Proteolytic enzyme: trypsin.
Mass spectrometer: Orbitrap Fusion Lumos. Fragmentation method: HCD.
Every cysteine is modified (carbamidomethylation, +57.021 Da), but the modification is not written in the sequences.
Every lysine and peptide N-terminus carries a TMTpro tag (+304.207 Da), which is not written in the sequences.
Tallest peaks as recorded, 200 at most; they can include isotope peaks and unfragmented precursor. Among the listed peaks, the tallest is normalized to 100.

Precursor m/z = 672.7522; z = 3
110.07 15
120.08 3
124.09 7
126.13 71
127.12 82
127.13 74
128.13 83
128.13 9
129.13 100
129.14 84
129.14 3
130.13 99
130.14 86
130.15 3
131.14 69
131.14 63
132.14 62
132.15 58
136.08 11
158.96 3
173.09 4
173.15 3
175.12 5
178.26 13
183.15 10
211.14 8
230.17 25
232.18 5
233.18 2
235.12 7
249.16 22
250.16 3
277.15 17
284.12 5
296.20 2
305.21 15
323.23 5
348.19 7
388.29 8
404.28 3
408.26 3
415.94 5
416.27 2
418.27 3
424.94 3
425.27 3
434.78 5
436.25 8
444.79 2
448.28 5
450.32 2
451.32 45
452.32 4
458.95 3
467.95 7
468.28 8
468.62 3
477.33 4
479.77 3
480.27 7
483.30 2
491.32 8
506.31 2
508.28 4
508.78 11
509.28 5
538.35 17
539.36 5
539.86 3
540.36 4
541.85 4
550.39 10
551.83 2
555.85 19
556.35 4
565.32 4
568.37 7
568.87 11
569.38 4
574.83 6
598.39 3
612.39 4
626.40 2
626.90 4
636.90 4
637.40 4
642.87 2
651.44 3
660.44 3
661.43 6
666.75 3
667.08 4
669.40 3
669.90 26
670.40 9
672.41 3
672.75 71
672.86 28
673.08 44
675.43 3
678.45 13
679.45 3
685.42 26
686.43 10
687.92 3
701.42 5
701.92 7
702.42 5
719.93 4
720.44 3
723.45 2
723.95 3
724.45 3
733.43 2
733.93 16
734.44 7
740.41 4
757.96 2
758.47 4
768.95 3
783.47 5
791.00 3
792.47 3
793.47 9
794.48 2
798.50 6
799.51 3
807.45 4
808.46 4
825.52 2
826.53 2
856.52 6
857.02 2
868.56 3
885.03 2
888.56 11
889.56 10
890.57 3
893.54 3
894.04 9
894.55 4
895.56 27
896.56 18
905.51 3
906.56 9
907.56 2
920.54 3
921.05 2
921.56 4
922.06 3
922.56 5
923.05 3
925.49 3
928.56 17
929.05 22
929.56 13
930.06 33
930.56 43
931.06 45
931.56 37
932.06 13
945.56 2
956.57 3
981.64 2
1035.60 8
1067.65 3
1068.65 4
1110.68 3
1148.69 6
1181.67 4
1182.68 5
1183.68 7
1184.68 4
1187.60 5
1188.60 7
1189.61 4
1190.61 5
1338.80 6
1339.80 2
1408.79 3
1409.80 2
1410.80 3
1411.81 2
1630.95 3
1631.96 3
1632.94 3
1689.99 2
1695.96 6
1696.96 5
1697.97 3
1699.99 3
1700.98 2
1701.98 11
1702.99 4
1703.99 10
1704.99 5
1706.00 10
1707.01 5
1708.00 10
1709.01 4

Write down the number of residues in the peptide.
It has 9 residues.

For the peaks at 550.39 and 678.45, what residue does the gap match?
Peak-to-peak difference 128.06; matches glutamine (Q), residue mass 128.06.

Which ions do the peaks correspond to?
reporter 129.13, reporter 130.13, reporter 130.14, reporter 129.14, reporter 128.13, reporter 127.12, reporter 127.13, precursor(3+) 672.75, reporter 126.13, reporter 131.14, reporter 131.14, reporter 132.14, reporter 132.15, y1 451.32, precursor(3+) M+1 673.08, b6(2+) 669.90, b4(2+) 555.85, b7(2+) 733.93, whole tag 305.21, y3 678.45, y2 550.39, b6(2+) M+1 670.40, reporter 128.13, y5 906.56, y4 793.47, y6 1035.60, b1 436.25, b3(2+) 491.32, b7(2+) M+1 734.44, b6 1338.80, y7 1148.69, y3-NH3 661.43, b2(2+) 434.78, b8(2+) 783.47, b4(2+) M+1 556.35, y1 M+1 452.32, b5(2+) 612.39, precursor-NH3(3+) 667.08, reporter 130.15, y3-H2O 660.44, precursor-H2O(3+) 666.75, b4 1110.68, y8(2+) 791.00, reporter 129.14, b2 868.56, a1 408.26, y4 M+1 794.48, b6 M+1 1339.80, y5 M+1 907.56, b3 981.64

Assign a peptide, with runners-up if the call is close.
MKIELDQVK - very high

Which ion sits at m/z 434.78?
Ion b2(2+) is the peak at m/z 434.78: the first 2 residues (MK), charge 2+.

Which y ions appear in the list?
y1, y2, y3, y4, y5, y6, y7 and y8.